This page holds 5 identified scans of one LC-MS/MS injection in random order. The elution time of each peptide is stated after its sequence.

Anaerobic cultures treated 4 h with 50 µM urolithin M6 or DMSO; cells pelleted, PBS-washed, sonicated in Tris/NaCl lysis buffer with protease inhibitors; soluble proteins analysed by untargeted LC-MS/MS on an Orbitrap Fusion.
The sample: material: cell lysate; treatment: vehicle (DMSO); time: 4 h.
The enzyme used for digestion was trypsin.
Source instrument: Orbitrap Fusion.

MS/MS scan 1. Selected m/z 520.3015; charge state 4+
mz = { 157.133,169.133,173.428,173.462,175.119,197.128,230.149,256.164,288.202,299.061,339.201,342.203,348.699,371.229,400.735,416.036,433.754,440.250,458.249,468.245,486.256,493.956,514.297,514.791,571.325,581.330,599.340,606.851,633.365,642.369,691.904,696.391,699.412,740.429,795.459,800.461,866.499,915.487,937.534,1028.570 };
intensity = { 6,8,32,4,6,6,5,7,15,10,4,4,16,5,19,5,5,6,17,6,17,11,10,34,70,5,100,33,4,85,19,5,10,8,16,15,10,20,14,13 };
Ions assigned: 169.133 [int(PV-CO)], 175.119 [y1], 197.128 [int(PV)], 230.149 [a2], 256.164 [int(AAL)], 288.202 [y2], 339.201 [int(PVAA)], 342.203 [int(LDI)], 348.699 [b6 2+], 371.229 [b3], 400.735 [y7 2+], 433.754 [b8 2+], 458.249 [y8 2+], 468.245 [b4-H2O], 486.256 [b4], 493.956 [y14 3+], 514.297 [y4], 514.791 [y9 2+], 571.325 [y5], 581.330 [b5-H2O], 599.340 [b5], 606.851 [y11 2+], 633.365 [y12-H2O 2+], 642.369 [y12 2+], 691.904 [y13 2+], 696.391 [b6], 699.412 [y6], 740.429 [y14 2+], 795.459 [b7], 800.461 [y7], 866.499 [b8], 915.487 [y8], 937.534 [b9], 1028.570 [y9]
Peptide call: KELDIPVAALLDTKGPEIR 0.99
Eluted at 113.4 min

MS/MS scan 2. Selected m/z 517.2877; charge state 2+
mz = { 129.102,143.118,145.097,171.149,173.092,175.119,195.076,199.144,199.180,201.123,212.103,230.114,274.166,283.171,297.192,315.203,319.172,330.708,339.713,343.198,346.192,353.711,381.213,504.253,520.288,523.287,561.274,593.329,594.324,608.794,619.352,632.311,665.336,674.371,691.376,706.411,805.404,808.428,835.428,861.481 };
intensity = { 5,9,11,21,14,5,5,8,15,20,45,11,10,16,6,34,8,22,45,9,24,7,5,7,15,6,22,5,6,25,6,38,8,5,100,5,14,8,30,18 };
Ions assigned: 129.102 [y1-H2O], 145.097 [a2], 173.092 [b2], 212.103 [b3-H2O], 230.114 [b3], 315.203 [a4], 343.198 [b4], 346.192 [y7 2+], 381.213 [y3], 523.287 [y5], 594.324 [y6], 691.376 [y7], 861.481 [y9]
Peptide call: ATGLPAAASFK 0.99
Eluted at 73.7 min

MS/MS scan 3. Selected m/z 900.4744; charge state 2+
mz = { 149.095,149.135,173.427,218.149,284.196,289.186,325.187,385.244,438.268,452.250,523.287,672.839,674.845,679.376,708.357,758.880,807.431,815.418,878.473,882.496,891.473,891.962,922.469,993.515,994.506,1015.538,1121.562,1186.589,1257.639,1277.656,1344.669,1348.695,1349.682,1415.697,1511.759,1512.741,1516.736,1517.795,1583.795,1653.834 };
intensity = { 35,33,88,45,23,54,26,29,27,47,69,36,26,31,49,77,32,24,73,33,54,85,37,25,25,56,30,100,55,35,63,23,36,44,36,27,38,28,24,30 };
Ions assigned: 218.149 [y2], 284.196 [b3], 289.186 [y3], 385.244 [b4], 438.268 [b5-H2O], 452.250 [y4], 523.287 [y5], 672.839 [y14 2+], 674.845 [b15 2+], 679.376 [y7], 708.357 [y15 2+], 758.880 [y16 2+], 807.431 [y8], 815.418 [y17 2+], 878.473 [y9], 891.473 [precursor-H2O 2+], 891.962 [precursor-NH3 2+], 922.469 [b10], 993.515 [b11], 1015.538 [y10], 1121.562 [b12], 1186.589 [y12], 1257.639 [y13], 1277.656 [b14], 1344.669 [y14], 1348.695 [b15], 1415.697 [y15], 1511.759 [b16], 1516.736 [y16], 1653.834 [b18]
Peptide call: GLITASAGNHAQGVAYAAK 0.99
Eluted at 64.0 min

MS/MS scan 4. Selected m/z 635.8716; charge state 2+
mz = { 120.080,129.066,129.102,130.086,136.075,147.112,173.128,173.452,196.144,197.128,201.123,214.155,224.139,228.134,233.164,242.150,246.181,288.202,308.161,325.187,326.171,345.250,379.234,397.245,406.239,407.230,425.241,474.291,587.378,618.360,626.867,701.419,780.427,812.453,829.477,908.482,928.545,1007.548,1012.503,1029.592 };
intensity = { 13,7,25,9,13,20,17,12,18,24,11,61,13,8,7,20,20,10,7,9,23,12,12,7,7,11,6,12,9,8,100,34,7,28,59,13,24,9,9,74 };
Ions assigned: 129.102 [y1-H2O], 130.086 [y1-NH3], 147.112 [y1], 173.128 [int(TV-CO)], 201.123 [int(TV)], 214.155 [a2], 224.139 [b2-H2O], 228.134 [int(VQ)], 242.150 [b2], 246.181 [y2], 325.187 [b3-H2O], 326.171 [b3-NH3], 345.250 [y3], 406.239 [y7-H2O 2+], 425.241 [b4-NH3], 474.291 [y4], 587.378 [y5], 626.867 [precursor-H2O 2+], 701.419 [y6], 780.427 [b7-NH3], 812.453 [y7-NH3], 829.477 [y7], 908.482 [b8-H2O], 928.545 [y8], 1007.548 [b9-H2O], 1029.592 [y9]
Peptide call: QITVQNLEVVK 0.99
Eluted at 89.2 min

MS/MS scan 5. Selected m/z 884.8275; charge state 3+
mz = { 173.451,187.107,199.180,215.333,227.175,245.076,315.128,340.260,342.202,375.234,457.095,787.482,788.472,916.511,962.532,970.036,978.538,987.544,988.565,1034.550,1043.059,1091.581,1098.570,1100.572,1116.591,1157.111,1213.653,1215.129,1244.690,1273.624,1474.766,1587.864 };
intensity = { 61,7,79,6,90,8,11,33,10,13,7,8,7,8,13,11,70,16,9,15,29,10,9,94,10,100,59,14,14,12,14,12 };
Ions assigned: 199.180 [a2], 227.175 [b2], 245.076 [int(DE)], 340.260 [b3], 342.202 [int(ILD)], 375.234 [y3], 916.511 [y8], 970.036 [y18-NH3 2+], 978.538 [y18 2+], 987.544 [y9], 1034.550 [y19-NH3 2+], 1043.059 [y19 2+], 1091.581 [y20-H2O 2+], 1098.570 [y10-H2O], 1100.572 [y20 2+], 1116.591 [y10], 1157.111 [y21 2+], 1213.653 [y22 2+], 1244.690 [y11], 1474.766 [y13], 1587.864 [y14]
Peptide call: LLILDEPTAVLTEKEAEALLDSIR 0.99
Eluted at 163.8 min